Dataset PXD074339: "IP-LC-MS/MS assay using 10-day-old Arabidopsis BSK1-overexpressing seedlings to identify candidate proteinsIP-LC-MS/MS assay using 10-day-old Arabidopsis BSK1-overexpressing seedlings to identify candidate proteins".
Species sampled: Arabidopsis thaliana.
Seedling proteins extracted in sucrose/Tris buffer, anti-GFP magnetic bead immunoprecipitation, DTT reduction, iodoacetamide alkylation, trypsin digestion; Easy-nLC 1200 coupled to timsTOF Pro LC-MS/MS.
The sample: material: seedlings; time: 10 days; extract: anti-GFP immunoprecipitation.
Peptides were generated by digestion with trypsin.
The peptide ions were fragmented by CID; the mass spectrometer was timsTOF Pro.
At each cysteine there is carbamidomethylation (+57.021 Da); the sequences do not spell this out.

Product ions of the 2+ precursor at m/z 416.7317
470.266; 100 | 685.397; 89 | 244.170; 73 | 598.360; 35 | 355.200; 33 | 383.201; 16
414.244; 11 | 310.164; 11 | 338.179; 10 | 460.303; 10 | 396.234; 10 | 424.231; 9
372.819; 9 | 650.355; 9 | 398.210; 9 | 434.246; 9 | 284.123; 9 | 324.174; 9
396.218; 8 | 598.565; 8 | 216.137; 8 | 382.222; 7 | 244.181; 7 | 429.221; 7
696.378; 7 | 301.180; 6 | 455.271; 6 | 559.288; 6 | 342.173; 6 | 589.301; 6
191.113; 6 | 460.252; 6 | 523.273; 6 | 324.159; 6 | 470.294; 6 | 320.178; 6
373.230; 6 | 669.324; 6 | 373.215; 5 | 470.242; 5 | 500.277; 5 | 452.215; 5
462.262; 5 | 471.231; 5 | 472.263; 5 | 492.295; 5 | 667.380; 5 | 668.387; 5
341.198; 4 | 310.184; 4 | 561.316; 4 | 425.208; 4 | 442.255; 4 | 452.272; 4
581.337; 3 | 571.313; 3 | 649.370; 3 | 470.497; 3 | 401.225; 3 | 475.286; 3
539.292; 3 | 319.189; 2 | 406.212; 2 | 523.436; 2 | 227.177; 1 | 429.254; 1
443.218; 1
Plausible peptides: {"FSKPEPK": 0.99}
Modified residues: none
Mass error: -0.2 ppm
Share of listed intensity explained: 55%
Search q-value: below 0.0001
Measured neutral mass: 831.449 Da
Order not fixed by the main ion series: P6-K7
Assignments: 216.14 is int SK, 244.17 is y_2, 324.16 is int PEP, 355.20 is y_3-H2O, 373.22 is y_3, 442.26 is b_4-H2O, 460.25 is b_4, 470.27 is y_4, 581.34 is y_5-NH3, 589.30 is b_5, 598.36 is y_5, 667.38 is y_6-H2O, 669.32 is b_6-NH3, 685.40 is y_6